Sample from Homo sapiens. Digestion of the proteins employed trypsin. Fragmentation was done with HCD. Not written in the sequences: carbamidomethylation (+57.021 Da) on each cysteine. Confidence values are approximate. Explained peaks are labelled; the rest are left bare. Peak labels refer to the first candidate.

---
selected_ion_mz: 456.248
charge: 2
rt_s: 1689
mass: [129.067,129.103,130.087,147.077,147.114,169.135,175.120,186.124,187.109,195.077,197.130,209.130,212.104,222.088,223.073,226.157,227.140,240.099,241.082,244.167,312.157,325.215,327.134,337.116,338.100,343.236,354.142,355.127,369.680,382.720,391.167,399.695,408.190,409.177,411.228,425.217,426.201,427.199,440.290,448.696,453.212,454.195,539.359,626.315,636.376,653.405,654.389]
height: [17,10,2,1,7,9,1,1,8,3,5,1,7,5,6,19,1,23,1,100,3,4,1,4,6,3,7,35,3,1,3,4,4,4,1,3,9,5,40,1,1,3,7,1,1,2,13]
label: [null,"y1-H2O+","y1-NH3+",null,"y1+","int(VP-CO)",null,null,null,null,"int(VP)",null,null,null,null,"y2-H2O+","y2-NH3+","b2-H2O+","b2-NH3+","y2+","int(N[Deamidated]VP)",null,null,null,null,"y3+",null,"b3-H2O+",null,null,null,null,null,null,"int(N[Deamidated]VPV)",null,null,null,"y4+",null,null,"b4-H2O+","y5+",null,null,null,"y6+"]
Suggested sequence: EQN[Deamidated]VPVPK 0.98
Modifications: deamidation on N3
Elemental formula: C40H66N10O14
Calculated mass: 910.4760 Da
Explained intensity: 71%